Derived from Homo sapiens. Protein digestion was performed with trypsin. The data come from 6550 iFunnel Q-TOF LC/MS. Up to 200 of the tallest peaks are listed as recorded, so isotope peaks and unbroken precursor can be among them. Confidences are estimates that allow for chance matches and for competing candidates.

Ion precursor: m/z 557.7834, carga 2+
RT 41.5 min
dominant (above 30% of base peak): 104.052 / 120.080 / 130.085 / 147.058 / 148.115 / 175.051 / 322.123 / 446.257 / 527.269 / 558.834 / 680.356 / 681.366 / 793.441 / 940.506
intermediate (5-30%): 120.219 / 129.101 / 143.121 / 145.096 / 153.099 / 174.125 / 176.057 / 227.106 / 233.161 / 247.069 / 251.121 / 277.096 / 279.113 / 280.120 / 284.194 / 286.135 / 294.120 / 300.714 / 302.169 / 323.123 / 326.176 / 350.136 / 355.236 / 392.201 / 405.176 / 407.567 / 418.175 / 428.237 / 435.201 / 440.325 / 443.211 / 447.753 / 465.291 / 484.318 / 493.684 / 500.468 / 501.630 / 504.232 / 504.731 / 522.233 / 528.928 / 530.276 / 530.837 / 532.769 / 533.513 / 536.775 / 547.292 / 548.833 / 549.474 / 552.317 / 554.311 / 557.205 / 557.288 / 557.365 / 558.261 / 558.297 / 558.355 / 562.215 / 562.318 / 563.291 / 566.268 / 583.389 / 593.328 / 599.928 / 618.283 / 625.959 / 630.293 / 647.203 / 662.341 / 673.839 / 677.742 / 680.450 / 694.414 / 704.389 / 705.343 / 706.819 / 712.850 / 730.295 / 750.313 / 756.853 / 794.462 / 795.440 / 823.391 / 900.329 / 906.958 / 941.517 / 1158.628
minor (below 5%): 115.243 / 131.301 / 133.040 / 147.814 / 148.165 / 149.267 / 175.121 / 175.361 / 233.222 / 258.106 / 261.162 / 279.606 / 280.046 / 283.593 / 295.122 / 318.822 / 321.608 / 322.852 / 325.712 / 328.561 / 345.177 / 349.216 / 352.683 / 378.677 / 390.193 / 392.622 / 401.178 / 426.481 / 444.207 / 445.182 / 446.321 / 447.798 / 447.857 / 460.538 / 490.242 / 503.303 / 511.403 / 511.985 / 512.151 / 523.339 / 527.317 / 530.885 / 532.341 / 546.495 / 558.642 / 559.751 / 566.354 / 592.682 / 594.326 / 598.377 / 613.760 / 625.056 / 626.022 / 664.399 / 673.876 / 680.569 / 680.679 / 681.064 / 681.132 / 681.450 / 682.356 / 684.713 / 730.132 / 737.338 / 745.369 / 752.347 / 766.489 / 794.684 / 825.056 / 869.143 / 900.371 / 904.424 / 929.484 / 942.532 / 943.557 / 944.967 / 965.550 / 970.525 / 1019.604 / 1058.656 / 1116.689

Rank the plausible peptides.
1) (carb)-MFLSFPTTK (confidence 0.90)

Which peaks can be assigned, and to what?
104.052 imm(M); 120.080 imm(F); 129.101 y1-H2O; 130.085 y1-NH3; 147.058 a1; 175.051 b1; 176.057 b1 M+1; 294.120 a2; 295.122 a2 M+1; 322.123 b2; 323.123 b2 M+1; 435.201 b3; 446.257 y4; 504.232 b4-H2O; 522.233 b4; 593.328 y5; 594.326 y5 M+1; 662.341 y6-H2O; 680.356 y6; 793.441 y7; 940.506 y8; 941.517 y8 M+1